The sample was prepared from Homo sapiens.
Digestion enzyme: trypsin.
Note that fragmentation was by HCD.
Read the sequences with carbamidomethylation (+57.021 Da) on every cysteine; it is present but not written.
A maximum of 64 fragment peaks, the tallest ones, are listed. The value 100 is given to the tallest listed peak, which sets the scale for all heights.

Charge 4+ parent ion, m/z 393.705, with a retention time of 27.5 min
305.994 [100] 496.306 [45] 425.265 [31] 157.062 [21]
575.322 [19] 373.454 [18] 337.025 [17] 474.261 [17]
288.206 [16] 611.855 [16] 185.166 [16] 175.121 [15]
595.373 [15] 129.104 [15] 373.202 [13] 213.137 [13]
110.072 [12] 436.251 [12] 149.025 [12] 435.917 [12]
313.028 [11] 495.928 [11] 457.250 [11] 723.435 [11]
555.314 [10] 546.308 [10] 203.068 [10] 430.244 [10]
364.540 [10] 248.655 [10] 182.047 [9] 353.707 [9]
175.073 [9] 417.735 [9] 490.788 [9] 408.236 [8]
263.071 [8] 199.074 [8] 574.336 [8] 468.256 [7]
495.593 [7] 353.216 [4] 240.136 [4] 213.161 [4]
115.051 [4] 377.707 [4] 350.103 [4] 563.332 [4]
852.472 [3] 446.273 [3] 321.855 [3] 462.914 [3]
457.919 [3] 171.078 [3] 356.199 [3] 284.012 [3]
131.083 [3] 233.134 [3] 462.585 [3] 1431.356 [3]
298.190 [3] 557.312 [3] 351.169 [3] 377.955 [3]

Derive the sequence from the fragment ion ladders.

For precursor m/z 393.705 and charge 4+: neutral mass 1570.791 Da.

y ladder as read from the C-terminus, with water plus a proton (19.018) as the base:
y1 175.121: +156.103 = R
y2 288.206: +113.085 = L/I
y3 425.265: +137.059 = H
y4 496.306: +71.041 = A
y5 595.373: +99.067 = V
y6 723.435: +128.062 = Q
y7 852.472: +129.037 = E
Mass difference, last y ion to MH+: 719.33 = an unassigned stretch

Reading the b ions from the N-terminus, with a proton (1.007) as the start:
b2 203.068: +202.061 = tentatively A + M, or D + S, order unknown
b3 350.103: +147.035 = M(+15.99)

b 350.103 plus y 852.472 differs from the neutral mass plus two protons by 370.23 = an unassigned stretch

Together the steps give (202.061 Da)M[Oxidation](370.23 Da)EQVAHLR, with each open stretch written as its mass. Mass does not tell L from I, so L stands for either.

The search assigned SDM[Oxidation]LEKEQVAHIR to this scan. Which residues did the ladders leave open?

SD accounts for the 202.061 gap (calc. 202.059).
LEK accounts for the 370.23 gap (calc. 370.222).
Peptide mass: 1570.777 Da (calculated).

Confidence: 99%
Ions assigned: 496.306 [y4]; 425.265 [y3]; 288.206 [y2]; 611.855 [y10++]; 175.121 [y1]; 595.373 [y5]; 213.137 [y3++]; 110.072 [imm. H]; 495.928 [y12+++ isotope]; 457.250 [y11+++]; 723.435 [y6]; 555.314 [y9++]; 546.308 [y9-H2O++]; 203.068 [b2]; 248.655 [y4++]; 353.707 [y6-NH3++]; 175.073 [a2]; 417.735 [y7-H2O++]; 490.788 [y8++]; 408.236 [y10+++]; 263.071 [int. DM[Oxidation]]; 495.593 [y12+++]; 377.707 [precursor-CH4SO++++]; 350.103 [b3]; 852.472 [y7]; 298.190 [y5++]; 377.955 [precursor-CH4SO++++ isotope]